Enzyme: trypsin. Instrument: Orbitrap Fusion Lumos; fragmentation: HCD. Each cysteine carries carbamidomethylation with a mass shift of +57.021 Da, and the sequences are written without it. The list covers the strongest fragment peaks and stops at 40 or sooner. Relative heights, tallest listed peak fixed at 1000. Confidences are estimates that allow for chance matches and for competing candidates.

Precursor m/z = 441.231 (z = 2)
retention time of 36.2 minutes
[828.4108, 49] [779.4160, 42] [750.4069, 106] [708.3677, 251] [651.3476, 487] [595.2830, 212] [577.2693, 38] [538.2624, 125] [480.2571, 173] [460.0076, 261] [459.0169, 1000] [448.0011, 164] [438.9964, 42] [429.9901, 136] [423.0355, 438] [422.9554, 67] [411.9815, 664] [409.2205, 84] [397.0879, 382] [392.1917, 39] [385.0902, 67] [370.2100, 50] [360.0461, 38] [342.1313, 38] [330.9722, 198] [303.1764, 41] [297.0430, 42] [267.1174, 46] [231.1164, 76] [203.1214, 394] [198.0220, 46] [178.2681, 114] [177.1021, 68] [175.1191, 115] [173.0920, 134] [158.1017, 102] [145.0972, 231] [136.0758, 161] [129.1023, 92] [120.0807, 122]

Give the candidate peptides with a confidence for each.
MVLEYAR, confident, 99%

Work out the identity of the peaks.
y1 +R at 175.1191, y3 +YA at 409.2205, y4 +E at 538.2624, y5 +L at 651.3476, b2 +MV at 231.1164, y3-NH3 at 392.1917, a2 at 203.1214, immonium Y at 136.0758

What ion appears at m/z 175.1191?
The identity of the m/z 175.1191 peak is y1: the last residue (R), charge 1+.